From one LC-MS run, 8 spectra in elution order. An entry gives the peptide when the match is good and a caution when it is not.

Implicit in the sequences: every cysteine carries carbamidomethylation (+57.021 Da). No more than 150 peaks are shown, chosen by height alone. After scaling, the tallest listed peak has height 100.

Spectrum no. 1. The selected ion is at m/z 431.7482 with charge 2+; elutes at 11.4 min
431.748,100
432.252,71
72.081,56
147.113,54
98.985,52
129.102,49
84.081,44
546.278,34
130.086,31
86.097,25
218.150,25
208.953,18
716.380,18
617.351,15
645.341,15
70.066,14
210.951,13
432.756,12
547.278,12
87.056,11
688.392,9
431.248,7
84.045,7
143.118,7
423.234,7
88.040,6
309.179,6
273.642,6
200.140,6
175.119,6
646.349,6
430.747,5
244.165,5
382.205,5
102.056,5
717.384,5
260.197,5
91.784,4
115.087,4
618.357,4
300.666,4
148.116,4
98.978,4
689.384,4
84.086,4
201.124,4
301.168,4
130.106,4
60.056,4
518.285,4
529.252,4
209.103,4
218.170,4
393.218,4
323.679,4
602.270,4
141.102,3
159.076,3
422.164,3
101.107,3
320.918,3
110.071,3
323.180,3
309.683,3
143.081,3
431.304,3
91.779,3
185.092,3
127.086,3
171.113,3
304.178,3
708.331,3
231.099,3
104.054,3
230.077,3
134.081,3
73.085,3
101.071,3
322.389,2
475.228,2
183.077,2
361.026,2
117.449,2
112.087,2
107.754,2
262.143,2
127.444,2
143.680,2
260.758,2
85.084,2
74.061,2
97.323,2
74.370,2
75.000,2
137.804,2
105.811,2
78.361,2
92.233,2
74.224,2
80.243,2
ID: no peptide assigned

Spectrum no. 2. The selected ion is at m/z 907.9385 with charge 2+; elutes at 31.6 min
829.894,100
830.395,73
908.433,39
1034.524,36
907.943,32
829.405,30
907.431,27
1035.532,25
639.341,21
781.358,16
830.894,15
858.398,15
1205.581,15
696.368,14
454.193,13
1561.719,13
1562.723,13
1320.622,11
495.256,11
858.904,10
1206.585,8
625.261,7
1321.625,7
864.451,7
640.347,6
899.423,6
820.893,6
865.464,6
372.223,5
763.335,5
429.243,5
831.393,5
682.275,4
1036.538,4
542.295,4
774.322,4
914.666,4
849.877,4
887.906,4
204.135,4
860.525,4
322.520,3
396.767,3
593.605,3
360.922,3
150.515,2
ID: not identified

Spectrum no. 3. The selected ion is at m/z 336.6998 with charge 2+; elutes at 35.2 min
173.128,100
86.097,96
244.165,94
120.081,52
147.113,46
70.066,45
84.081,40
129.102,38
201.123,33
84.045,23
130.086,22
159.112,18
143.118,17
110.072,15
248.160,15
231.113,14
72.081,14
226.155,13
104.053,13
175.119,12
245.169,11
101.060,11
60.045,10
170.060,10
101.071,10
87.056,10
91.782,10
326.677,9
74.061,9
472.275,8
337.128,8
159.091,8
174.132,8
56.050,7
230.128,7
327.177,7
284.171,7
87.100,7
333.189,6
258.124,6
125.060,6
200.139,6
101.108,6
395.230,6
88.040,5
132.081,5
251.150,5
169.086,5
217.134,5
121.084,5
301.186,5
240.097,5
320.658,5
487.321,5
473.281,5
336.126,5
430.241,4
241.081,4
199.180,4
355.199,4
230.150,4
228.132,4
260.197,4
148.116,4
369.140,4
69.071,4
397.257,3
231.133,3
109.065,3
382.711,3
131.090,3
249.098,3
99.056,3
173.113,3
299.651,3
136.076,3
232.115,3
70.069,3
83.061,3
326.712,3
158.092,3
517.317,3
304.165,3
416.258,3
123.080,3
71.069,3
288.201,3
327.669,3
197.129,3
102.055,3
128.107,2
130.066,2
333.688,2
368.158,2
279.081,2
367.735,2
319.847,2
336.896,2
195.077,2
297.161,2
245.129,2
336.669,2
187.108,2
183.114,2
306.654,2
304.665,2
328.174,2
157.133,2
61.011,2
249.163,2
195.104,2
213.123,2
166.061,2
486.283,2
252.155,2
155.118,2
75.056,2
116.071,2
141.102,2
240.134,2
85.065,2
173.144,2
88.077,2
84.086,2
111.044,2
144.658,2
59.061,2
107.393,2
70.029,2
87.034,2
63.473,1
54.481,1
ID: none found

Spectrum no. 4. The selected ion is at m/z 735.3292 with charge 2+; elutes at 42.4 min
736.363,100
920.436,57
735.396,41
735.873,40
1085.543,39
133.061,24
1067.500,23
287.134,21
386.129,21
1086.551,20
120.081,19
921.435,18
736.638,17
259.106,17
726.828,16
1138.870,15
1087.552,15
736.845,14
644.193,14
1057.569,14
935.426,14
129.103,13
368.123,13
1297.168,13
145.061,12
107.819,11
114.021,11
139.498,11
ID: CGANFLQEDCKK (60%)
Peak identities: 920.436 y7; 1067.500 y8; 129.103 y1-H2O; 726.828 parent-NH3^2; 120.081 imm(F); 921.435 y7 isotope

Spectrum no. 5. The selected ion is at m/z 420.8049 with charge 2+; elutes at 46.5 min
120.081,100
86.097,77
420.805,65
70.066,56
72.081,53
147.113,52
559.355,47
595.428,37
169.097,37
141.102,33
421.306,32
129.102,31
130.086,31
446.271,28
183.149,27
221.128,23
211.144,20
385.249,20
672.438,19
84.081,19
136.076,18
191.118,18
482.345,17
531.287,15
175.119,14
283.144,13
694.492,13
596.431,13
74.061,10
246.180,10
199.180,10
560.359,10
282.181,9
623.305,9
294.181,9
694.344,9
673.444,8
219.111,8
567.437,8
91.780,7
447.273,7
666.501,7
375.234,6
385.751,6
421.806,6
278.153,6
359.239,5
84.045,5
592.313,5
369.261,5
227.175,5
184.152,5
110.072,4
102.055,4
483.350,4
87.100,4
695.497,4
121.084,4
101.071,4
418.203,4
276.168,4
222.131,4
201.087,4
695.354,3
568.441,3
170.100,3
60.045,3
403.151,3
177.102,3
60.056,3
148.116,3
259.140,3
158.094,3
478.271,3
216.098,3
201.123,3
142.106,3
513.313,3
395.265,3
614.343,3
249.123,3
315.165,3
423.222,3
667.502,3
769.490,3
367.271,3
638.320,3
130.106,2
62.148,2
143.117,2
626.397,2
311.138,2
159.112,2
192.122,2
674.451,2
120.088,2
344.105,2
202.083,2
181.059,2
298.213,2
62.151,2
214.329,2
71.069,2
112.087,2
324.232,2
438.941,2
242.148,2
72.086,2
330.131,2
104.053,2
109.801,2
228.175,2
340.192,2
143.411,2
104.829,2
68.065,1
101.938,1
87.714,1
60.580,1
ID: not identified
Seems to contain ions of: APIIAVTR, 2+, precursor 420.77. Ions: 169.097 b2; 175.119 y1; 276.168 y2; 282.181 b3; 375.234 y3; 395.265 b4; 446.271 y4; 559.355 y5; 672.438 y6; 769.490 y7

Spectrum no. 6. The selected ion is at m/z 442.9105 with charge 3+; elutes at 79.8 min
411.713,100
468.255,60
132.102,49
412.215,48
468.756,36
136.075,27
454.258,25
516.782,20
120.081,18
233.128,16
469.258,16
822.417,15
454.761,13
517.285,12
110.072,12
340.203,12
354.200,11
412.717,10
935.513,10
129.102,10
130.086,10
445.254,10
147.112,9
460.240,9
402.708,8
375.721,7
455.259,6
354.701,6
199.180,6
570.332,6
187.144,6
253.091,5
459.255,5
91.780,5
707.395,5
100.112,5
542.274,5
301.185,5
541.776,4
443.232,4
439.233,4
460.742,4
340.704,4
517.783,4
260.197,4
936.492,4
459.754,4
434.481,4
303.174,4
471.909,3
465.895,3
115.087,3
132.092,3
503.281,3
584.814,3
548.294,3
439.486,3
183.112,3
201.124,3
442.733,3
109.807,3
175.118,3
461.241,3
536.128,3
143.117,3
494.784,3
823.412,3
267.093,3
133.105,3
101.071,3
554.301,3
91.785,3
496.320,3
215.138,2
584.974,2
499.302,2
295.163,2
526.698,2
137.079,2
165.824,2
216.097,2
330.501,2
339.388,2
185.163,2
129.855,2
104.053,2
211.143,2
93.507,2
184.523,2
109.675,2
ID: unidentified

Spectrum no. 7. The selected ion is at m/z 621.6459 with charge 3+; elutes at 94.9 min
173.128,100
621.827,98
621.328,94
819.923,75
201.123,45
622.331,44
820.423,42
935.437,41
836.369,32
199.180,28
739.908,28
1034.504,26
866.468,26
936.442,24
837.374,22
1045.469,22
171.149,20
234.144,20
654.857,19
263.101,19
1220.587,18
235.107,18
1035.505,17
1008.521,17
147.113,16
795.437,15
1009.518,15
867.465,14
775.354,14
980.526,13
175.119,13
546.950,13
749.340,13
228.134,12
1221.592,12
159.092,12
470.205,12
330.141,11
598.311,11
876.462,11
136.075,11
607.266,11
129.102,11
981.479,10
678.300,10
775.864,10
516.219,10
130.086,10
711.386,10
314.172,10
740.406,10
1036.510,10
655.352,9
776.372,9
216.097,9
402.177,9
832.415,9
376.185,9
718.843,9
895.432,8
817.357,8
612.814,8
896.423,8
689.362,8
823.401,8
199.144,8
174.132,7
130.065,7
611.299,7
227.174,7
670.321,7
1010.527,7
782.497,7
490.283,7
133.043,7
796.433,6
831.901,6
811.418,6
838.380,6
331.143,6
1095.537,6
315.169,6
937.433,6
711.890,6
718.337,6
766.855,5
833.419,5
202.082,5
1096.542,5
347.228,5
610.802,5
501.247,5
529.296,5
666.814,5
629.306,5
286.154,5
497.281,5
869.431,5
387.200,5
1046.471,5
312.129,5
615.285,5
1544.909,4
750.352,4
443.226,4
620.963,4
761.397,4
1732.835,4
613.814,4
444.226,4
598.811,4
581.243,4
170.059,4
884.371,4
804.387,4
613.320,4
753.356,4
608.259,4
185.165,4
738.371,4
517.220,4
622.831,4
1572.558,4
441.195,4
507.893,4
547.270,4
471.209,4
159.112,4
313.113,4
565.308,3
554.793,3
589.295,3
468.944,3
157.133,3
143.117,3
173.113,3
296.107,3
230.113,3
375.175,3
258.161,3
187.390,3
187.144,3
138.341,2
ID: no confident match

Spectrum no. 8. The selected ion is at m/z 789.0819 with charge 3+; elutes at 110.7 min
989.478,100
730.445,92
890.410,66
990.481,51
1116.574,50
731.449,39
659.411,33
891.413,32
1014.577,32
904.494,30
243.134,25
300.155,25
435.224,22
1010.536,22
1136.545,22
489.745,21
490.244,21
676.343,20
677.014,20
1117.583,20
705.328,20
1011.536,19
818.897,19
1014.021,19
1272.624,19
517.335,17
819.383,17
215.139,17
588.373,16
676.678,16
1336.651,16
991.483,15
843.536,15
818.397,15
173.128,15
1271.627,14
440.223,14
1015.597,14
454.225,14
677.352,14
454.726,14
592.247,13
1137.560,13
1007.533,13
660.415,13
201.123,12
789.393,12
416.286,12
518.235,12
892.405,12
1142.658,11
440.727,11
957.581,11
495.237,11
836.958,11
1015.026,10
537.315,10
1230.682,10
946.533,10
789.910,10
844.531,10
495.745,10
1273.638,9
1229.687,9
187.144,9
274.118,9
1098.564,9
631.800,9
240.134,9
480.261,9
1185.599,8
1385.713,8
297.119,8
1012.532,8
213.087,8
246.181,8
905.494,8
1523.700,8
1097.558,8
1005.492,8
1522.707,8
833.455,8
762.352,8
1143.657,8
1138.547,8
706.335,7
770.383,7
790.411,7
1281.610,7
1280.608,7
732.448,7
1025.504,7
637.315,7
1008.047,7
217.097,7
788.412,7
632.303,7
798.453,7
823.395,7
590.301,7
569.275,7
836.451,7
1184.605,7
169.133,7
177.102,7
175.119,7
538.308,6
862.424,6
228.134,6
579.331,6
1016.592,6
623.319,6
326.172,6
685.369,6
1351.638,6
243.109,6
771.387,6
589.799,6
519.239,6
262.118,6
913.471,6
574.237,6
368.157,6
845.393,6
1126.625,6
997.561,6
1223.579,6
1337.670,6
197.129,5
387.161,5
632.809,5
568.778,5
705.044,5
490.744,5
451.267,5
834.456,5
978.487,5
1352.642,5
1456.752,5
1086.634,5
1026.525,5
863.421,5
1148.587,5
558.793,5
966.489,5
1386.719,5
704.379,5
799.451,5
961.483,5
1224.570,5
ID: unknown

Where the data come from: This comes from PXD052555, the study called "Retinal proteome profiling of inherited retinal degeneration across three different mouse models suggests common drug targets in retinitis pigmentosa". Sample organism: Mus musculus. Frozen retinas ground in liquid nitrogen, lysed in SDC buffer, reduced with TCEP, alkylated with chloroacetamide, digested with Lys-C and trypsin, desalted on C18; label-free DDA LC-MS/MS on Q Exactive, MaxQuant/MaxLFQ quantification. Conditions of this sample: material: retina; genotype: Pde6b rd10 homozygous; health: retinitis pigmentosa model; time: postnatal day 38; setting: dark rearing to postnatal day 28, then cyclic light rearing for 9 days; sex: male. The protease here was trypsin. The spectra come from Q Exactive, and fragmentation was by HCD.